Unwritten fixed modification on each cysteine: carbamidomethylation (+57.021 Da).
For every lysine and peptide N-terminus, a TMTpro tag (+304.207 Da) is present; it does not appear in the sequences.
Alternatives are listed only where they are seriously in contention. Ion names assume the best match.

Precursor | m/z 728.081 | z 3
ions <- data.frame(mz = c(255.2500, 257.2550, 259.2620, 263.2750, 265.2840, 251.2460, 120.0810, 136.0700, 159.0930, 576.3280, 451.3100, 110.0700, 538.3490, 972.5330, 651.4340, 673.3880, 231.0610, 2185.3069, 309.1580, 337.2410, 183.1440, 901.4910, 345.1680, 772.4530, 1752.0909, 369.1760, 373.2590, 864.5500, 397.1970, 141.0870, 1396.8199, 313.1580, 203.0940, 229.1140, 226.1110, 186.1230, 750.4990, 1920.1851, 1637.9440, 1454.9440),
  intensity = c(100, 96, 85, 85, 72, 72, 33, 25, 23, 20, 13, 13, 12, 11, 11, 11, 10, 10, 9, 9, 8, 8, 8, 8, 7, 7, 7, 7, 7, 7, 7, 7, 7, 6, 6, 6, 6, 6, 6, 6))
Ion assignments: 538.3490 = y2 +SK, 651.4340 = y3 +L, 750.4990 = y4 +V, 864.5500 = y5 +N, 576.3280 = b3 +GVD, 673.3880 = b4 +P, 772.4530 = b5 +V, 901.4910 = b6 +E, 972.5330 = b7 +A, 120.0810 = imm(F)
Top candidate: GVDPVEAFAQNVLSK (confidence 90%)
Share of listed intensity explained: 15% | Source protein: FACT complex subunit SSRP1 (Ssrp1, G3HRJ1) | Protein positions: 174-188 | Stretches of unproven order: G1-D3, F8-Q10, S14-K15

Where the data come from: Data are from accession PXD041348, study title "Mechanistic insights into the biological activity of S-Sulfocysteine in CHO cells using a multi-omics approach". Sample species: Cricetulus griseus. Sample conditions: run type: fraction series; strain: CHO-K1 GS; material: cells; extract: tryptic peptides, high pH reversed-phase fraction; fraction: fraction 3. Digestion of the proteins employed trypsin. Spectrometer: timsTOF Pro.